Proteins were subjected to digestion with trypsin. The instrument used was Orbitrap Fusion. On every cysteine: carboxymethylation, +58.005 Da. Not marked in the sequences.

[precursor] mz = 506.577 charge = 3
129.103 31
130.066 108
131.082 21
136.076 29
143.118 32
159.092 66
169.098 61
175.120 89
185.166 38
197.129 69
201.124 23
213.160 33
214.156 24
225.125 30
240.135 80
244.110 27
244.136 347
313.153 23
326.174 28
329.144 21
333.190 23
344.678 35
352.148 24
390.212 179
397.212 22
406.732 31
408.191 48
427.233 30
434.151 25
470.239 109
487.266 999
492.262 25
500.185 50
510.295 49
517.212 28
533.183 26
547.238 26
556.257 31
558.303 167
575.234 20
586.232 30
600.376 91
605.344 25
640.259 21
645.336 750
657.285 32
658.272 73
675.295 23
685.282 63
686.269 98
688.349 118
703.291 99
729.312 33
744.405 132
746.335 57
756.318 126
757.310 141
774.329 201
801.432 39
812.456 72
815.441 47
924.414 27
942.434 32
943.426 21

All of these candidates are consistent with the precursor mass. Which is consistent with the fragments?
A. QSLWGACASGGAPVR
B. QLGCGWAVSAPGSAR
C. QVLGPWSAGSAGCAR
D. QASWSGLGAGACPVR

B (QLGCGWAVSAPGSAR).

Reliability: very high, 99%
Peak labels: {"159.092": "imm. W", "169.098": "AP internal", "175.120": "y1", "214.156": "a2", "225.125": "b2-NH3", "244.110": "GW internal", "244.136": "y5²⁺", "313.153": "SAPG internal", "333.190": "y3", "390.212": "y4", "470.239": "y5-NH3", "487.266": "y5", "492.262": "y10-H2O²⁺", "500.185": "b5-NH3", "517.212": "b5", "558.303": "y6", "645.336": "y7", "675.295": "a6", "685.282": "b6-H2O", "686.269": "b6-NH3", "703.291": "b6", "744.405": "y8", "746.335": "a7", "756.318": "b7-H2O", "757.310": "b7-NH3", "774.329": "b7", "815.441": "y9"}